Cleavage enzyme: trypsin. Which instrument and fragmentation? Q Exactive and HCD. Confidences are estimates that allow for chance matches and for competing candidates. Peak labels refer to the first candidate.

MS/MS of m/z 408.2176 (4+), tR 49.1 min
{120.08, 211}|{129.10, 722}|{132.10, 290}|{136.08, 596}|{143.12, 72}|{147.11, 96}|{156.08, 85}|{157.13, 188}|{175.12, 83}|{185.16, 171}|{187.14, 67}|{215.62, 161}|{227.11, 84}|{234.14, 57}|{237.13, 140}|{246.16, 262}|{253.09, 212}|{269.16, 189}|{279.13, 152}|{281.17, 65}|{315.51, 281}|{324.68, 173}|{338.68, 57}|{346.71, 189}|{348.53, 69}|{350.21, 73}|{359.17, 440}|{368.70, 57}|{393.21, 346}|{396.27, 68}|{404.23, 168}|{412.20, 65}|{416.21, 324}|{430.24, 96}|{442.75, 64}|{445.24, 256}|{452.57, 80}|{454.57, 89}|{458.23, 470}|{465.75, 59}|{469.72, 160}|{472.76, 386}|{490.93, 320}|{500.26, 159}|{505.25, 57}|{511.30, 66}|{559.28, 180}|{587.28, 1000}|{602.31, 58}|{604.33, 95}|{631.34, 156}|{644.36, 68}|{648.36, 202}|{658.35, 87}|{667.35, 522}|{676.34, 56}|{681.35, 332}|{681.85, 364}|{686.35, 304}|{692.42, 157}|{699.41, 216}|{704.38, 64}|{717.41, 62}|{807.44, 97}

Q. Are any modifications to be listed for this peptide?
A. Negative.

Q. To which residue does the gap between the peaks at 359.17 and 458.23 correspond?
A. A difference of 99.06 is observed; it matches valine (V), residue mass 99.07.

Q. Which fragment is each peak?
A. 587.28 b5; 458.23 b4; 359.17 b3; 472.76 y8++; 681.85 b12++ iso1; 681.35 b12++; 686.35 b6; 132.10 y1; 315.51 y8+++; 346.71 y6++; 269.16 y2; 559.28 a5; 404.23 y7++; 469.72 b8++; 500.26 b13+++; 692.42 y6; 807.44 y7; 430.24 a4; 454.57 b12+++; 658.35 a6; 227.11 b2-NH3; 348.53 y9+++; 412.20 b7++

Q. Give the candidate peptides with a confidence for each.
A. SRDVEVHDGRPIHI
How sure: 0.99

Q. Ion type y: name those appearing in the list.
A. y1, y2, y6, y7, y8 and y9.

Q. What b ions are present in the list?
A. b3, b4, b5, b6, b7, b8, b12 and b13.

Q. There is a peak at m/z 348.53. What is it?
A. Peak at m/z 348.53, assigned y9+++: the last 9 residues (VHDGRPIHI), charge 3+.

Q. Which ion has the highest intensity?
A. For m/z 587.28, the assignment is b5: the first 5 residues (SRDVE), charge 1+.